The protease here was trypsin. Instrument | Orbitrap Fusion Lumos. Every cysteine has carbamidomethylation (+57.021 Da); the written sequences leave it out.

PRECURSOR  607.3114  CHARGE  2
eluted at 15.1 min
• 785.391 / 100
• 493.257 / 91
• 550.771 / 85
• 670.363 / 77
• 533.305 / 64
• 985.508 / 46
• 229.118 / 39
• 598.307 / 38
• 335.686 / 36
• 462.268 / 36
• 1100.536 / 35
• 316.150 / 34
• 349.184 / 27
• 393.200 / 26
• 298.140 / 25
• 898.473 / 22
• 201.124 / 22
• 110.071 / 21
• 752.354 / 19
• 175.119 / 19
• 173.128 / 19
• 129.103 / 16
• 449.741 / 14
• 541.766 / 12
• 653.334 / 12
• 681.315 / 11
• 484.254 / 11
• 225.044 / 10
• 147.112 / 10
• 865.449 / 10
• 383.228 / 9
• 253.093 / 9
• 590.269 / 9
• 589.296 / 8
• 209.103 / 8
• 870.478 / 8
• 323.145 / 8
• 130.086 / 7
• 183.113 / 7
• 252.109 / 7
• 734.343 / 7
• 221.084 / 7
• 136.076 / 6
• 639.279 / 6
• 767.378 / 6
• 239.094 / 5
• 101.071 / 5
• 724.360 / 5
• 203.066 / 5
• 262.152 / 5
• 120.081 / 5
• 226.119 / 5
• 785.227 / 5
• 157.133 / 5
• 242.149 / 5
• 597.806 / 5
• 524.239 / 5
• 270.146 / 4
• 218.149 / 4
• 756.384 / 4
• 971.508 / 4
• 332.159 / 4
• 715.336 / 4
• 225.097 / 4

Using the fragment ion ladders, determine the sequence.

Charge 2+ and m/z 607.3114 put the neutral mass of the precursor at 1212.608 Da.

Series: y; read from: C-terminus; start: water plus a proton (19.018):
y1 175.119: +156.101 = R
y2 262.152: +87.033 = S
y3 349.184: +87.032 = S
y4 462.268: +113.084 = L/I
y5 533.305: +71.037 = A
y6 670.363: +137.058 = H
y7 785.391: +115.028 = D
y8 898.473: +113.082 = L/I
y9 985.508: +87.035 = S
y10 1100.536: +115.028 = D
Gap between the last y ion and the whole peptide (MH+): 113.08 = L/I

Stepping through the b ions from the N-terminus, beginning from a proton (1.007):
b2 229.118: +228.111 = a gap that could be D + L/I, or E + V, or M + P
b3 316.150: +87.032 = S
b(n) 681.315: +365.165 = unidentified residues
b(n) 752.354: +71.039 = A
b(n) 865.449: +113.095 = L/I
From the final b ion to the whole peptide (MH+ minus water): 330.16 = unidentified residues

Calculated mass 1212.610 Da; matched peptide IDSIDHAISSR. These steps cannot tell L from I.

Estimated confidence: 0.99
Peak annotations:
mz,ion
175.119,y1 +R
262.152,y2 +S
349.184,y3 +S
462.268,y4 +I
533.305,y5 +A
670.363,y6 +H
335.686,y6++
785.391,y7 +D
393.200,y7++
898.473,y8 +I
449.741,y8++
985.508,y9 +S
493.257,y9++
1100.536,y10 +D
550.771,y10++
229.118,b2 +ID
316.150,b3 +S
681.315,b6 +IDH
752.354,b7 +A
865.449,b8 +I
332.159,y3-NH3
653.334,y6-NH3
767.378,y7-H2O
484.254,y9-H2O++
541.766,y10-H2O++
298.140,b3-H2O
734.343,b7-H2O
201.124,a2
724.360,a7
598.307,p-H2O++
203.066,int. DS
209.103,int. HA
225.097,int. DH-CO
253.093,int. DH
110.071,imm(H)